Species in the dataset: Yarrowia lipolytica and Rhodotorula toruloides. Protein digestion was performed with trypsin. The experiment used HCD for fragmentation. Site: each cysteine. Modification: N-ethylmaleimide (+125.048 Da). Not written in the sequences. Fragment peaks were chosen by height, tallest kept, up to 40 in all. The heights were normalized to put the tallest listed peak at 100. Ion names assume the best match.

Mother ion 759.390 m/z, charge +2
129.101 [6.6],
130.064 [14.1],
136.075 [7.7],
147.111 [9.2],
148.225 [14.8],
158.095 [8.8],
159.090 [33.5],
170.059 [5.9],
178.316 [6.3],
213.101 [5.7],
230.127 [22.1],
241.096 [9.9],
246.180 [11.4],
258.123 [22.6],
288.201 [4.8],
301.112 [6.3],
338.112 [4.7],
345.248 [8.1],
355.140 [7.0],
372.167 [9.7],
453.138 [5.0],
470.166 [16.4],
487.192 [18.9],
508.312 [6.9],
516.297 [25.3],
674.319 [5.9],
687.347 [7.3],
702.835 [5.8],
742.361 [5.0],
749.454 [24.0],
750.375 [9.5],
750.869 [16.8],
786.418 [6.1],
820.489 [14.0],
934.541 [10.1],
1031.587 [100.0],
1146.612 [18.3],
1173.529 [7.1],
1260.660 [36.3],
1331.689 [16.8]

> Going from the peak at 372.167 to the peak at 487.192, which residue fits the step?
Taking the difference yields 115.025, in agreement with aspartate (D), residue mass 115.027.

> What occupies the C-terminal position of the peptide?
K, that is, lysine.

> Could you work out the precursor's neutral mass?
With 1.00728 as the proton mass, (m/z − 1.00728) × 2 = 1516.765 Da.

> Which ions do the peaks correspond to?
129.101 [y1-H2O] | 136.075 [imm. Y] | 147.111 [y1] | 159.090 [imm. W] | 230.127 [a2] | 246.180 [y2] | 258.123 [b2] | 301.112 [AND internal] | 345.248 [y3] | 355.140 [b3-NH3] | 372.167 [b3] | 470.166 [b4-NH3] | 487.192 [b4] | 508.312 [y4] | 516.297 [y10++] | 749.454 [y7] | 750.869 [p-NH3++] | 820.489 [y8] | 934.541 [y9] | 1031.587 [y10] | 1146.612 [y11] | 1173.529 [b11] | 1260.660 [y12] | 1331.689 [y13]

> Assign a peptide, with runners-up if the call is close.
  WANDPNAGALYVVK - almost certain

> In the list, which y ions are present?
y1, y2, y3, y4, y7, y8, y9, y10, y11, y12 and y13.